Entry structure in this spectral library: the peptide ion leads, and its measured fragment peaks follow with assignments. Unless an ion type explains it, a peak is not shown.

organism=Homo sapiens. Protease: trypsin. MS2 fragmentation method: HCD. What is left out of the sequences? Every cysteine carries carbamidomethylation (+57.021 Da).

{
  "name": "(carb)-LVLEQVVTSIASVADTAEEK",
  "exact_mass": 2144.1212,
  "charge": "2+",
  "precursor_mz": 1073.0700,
  "mz_values": [1776.869,1647.824,1630.791,1519.795,1420.710,1321.646,1303.641,1220.602,1202.588,1133.569,1107.643,1020.483,994.550,949.443,925.530,862.412,824.485,763.345,745.345,725.418,708.399,697.427,692.305,674.299,626.352,577.283,498.292,476.232,470.257,456.242,405.196,387.186,371.192,369.249,357.175,342.201,276.156,258.145,258.108,256.165,243.135,228.135,213.159,157.097,147.113,129.103],
  "intensity_values": [0.08,0.08,0.02,0.16,0.62,0.63,0.06,0.42,0.06,0.24,0.06,0.73,0.07,0.56,0.16,0.17,0.39,0.55,0.03,1.00,0.07,0.03,0.24,0.03,0.36,0.27,0.73,0.12,0.15,0.03,0.08,0.07,0.20,0.62,0.06,0.09,0.05,0.06,0.05,0.52,0.11,0.03,0.03,0.12,0.06,0.06],
  "assignment": ["y17","y16","y16-NH3","y15","y14","y13","y13-H2O","y12","y12-H2O","y11","b10-H2O","y10","b9-H2O","y9","b8","y8","b7","y7","y7-H2O","b6","b6-NH3","a6","y6","y6-H2O","b5","y5","b4","y4","internal VLEQ","internal EQVV","y3","y3-H2O","internal LEQ","b3","internal EQV","internal VLE","y2","y2-H2O","internal EQ","b2","internal LE","internal QV","internal VL","b1","y1","a1"]
}
Confidence in the match: 0.99

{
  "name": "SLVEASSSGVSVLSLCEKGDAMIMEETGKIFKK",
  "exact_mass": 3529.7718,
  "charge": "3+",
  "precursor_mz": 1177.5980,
  "mz_values": [1825.971,1697.857,1679.842,1665.857,1616.314,1607.815,1552.273,1551.781,1525.822,1516.269,1507.793,1429.735,1429.237,1420.715,1385.722,1323.744,1307.682,1214.625,1210.659,1079.618,950.575,821.527,535.361,500.272,482.261,429.234,422.276,300.192,300.156,282.180,276.170,229.118,213.160,201.123,173.128,129.102],
  "intensity_values": [0.09,0.22,0.06,0.10,0.12,0.14,0.24,0.10,0.15,0.20,0.10,0.26,0.13,0.08,0.15,0.10,0.13,0.15,0.17,0.15,0.06,0.14,0.09,0.14,0.08,0.20,0.14,0.44,0.12,0.13,0.06,0.38,0.09,1.00,0.57,0.21],
  "assignment": ["y16","y15","y15-H2O","y31++","y30++","y30-NH3++","y29++ M+1","y29++","y13","y28++","y13-H2O","y26++ M+1","y26++","y26-NH3++","y25++","y11","y23++","y21++","y10","y9","y8","y7","y4","b5","b5-H2O","b4","y3","b3","internal VEA","b3-H2O","internal FK","internal VE","internal LV","b2","a2","y1-H2O"]
}
Confidence in the match: 0.99